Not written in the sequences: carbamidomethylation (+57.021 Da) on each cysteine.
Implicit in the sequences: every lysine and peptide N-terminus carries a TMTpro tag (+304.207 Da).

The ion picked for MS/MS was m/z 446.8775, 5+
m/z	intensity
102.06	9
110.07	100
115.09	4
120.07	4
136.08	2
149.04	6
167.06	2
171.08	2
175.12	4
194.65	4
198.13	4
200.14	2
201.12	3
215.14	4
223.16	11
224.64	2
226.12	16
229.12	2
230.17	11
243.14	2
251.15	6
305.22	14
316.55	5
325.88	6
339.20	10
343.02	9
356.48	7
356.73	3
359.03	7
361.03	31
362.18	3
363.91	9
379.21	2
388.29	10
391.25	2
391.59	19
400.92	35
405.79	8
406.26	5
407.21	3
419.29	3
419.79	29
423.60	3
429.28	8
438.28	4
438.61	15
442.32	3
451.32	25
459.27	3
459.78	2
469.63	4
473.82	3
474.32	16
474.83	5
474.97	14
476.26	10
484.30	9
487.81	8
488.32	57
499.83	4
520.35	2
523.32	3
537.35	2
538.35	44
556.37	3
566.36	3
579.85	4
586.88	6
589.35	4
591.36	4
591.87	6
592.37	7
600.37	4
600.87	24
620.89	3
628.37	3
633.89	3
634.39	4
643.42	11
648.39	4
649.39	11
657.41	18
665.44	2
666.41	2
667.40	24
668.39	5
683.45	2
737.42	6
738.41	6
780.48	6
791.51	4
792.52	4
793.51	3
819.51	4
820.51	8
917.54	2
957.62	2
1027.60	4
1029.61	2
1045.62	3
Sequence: TKHPQLHIESK
Confidence: 99%
Competing matches: none
PTMs: only the fixed ones
Formula: C82[13C]21H171N21[15N]6O26
Bonds covered: 9 of 10
Measured neutral mass: 2229.351 Da
Residues the ladder does not order: P4-Q5
Interpreted peaks: H immonium (110.07), b3^2 (488.32), y2 (538.35), b5^3 (400.92), b2^2 (419.79), y1 (451.32), b5^2 (600.87), y3 (667.40), b6^2 (657.41), int(PQ) (226.12), b6^3 (438.61), cleaved tag (305.22), int(LH-CO) (223.16), y3-H2O (649.39), int(PQL) (339.20), int(HPQL) (476.26), b7^3 (484.30), E immonium (102.06), b5-H2O^2+i (592.37), b5-H2O^2 (591.87), y4 (780.48), b3^3 (325.88), int(LH) (251.15), b1 (406.26), int(IE-CO) (215.14), int(PQLHI) (589.35), int(PQ-CO) (198.13), y5^2 (459.27), y8^2 (628.37), y2-H2O (520.35), int(QLH) (379.21), int(IE) (243.14), b3-H2O (957.62), y5 (917.54)

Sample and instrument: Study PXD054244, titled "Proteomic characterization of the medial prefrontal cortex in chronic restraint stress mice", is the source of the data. Organism(s): Mus musculus. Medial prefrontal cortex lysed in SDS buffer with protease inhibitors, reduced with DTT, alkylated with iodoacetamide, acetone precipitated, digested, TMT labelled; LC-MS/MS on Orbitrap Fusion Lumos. The sample: material: medial prefrontal cortex. Enzyme used for proteolysis: trypsin. The instrument used was Orbitrap Fusion Lumos.